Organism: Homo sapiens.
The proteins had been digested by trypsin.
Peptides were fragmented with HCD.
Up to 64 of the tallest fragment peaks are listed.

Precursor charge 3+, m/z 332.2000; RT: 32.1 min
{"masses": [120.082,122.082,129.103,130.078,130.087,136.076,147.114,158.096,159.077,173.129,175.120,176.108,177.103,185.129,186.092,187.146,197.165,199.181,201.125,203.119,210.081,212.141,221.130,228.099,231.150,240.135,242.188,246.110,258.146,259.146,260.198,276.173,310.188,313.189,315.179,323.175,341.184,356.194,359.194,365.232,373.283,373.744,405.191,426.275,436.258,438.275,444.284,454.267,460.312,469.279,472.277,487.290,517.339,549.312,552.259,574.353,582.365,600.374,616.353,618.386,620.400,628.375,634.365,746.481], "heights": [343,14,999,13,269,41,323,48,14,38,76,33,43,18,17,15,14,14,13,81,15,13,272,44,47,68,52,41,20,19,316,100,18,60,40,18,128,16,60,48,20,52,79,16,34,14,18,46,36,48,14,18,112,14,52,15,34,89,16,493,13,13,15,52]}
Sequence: TFKTGSILK (fairly high)
PTMs: none | Error: -7.7 ppm | Matched intensity: 76% | Bonds covered: 7 of 8 | From protein: Transcription factor E4F1 (E4F1, Q66K89) | Protein positions: 200-208 | Residues the ladder does not order: T1-F2
Fragment assignments:
147.114: y1 +K
260.198: y2 +L
373.283: y3 +I
187.146: y3 2+
460.312: y4 +S
517.339: y5 +G
618.386: y6 +T
746.481: y7 +K
373.744: y7 2+
129.103: y1-H2O
130.087: y1-NH3
242.188: y2-H2O
600.374: y6-H2O
365.232: y7-NH3 2+
438.275: y8-H2O 2+
259.146: b5-H2O 2+
221.130: a2
159.077: internal-TG
173.129: internal-SI-CO
201.125: internal-SI
228.099: internal-TGS-H2O
240.135: internal-GSI-H2O
246.110: internal-TGS
258.146: internal-GSI
276.173: internal-FK
359.194: internal-TGSI
120.082: immonium F